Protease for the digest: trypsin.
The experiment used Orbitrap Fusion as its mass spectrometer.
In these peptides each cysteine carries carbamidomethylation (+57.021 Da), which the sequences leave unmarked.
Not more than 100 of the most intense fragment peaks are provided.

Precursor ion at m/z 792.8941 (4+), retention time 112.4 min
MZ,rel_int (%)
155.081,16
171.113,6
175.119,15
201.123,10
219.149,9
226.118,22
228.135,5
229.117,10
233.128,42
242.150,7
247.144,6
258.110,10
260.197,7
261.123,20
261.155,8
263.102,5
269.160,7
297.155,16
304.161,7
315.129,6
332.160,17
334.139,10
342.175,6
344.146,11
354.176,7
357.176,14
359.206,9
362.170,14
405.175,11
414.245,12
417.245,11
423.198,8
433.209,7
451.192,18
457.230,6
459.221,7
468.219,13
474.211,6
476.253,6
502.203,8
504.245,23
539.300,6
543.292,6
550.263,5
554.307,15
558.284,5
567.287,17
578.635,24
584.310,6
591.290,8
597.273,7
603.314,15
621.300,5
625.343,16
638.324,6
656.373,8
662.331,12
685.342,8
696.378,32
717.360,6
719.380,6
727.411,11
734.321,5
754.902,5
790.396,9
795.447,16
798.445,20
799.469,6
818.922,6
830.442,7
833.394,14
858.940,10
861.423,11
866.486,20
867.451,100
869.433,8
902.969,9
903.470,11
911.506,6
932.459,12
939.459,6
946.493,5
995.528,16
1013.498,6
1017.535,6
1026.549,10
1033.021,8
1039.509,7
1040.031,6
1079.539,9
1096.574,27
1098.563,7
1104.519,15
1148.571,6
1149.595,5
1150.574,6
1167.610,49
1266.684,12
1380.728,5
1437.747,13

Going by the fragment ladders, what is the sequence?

With m/z 792.8941 and charge 4+, the precursor has a neutral mass of 3167.547 Da.

Stepping through the y ions from the C-terminus, beginning from water plus a proton (19.018):
y1 175.119: +156.101 = R
y2 304.161: +129.042 = E
y3 417.245: +113.084 = L/I
y4 554.307: +137.062 = H
y5 625.343: +71.036 = A
y6 696.378: +71.035 = A
y7 795.447: +99.069 = V
y8 866.486: +71.039 = A
y9 995.528: +129.042 = E
y10 1096.574: +101.046 = T
y11 1167.610: +71.036 = A
y12 1266.684: +99.074 = V
y13 1380.728: +114.044 = N
y14 1437.747: +57.019 = G
Step from the final y ion to the whole peptide (MH+): 1730.81 = an unread stretch

b-ion ladder, read starting at the N-terminus, from a single proton (1.007):
b2 247.144: +246.137 = a gap consistent with F + V
b3 362.170: +115.026 = D
b4 433.209: +71.039 = A
b5 504.245: +71.036 = A
b6 603.314: +99.069 = V
b(n) 717.360: +114.046 = a gap consistent with N, or G + G
b(n) 830.442: +113.082 = L/I
b(n) 1104.519: +274.077 = a gap consistent with C(+57.02) + N

The complement of y 1437.747 lies 627.30 from b 1104.519: an unread stretch

So far the sequence reads (246.137 Da)DAAV(114.046 Da)L(274.077 Da)(627.30 Da)GNVATEAVAAHLER, with masses in place of the unread parts. L is written for L/I.

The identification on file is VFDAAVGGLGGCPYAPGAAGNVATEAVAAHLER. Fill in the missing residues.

246.137: VF, 246.137 by calculation
114.046: GG, 114.043 by calculation
274.077: GGC[Carbamidomethyl], 274.074 by calculation
627.30: PYAPGAA, 627.302 by calculation
Its calculated mass is 3167.546 Da, and the precursor gives 3167.547.

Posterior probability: 0.99
Peaks accounted for:
175.119 → y1
304.161 → y2
417.245 → y3
554.307 → y4
625.343 → y5
696.378 → y6
795.447 → y7
866.486 → y8
995.528 → y9
1096.574 → y10
1167.610 → y11
584.310 → y11++
1266.684 → y12
1380.728 → y13
1437.747 → y14
719.380 → y14++
754.902 → y15++
818.922 → y17++
867.451 → y18++
578.635 → y18+++
902.969 → y19++
1033.021 → y21++
247.144 → b2
362.170 → b3
433.209 → b4
504.245 → b5
603.314 → b6
717.360 → b8
830.442 → b9
1104.519 → b12
1079.539 → y10-NH3
1149.595 → y11-H2O
1150.574 → y11-NH3
858.940 → y18-NH3++
219.149 → a2
476.253 → a5
155.081 → internal PG
171.113 → internal AV
226.118 → internal APG
228.135 → internal AVG
233.128 → internal PY-CO
242.150 → internal AAV
258.110 → internal DAA
261.123 → internal PY
263.102 → internal FD
297.155 → internal APGA
332.160 → internal PYA
334.139 → internal FDA
342.175 → internal AGNV
354.176 → internal PGAAG
357.176 → internal DAAV
405.175 → internal FDAA
468.219 → internal PGAAGN
903.470 → y19++ iso1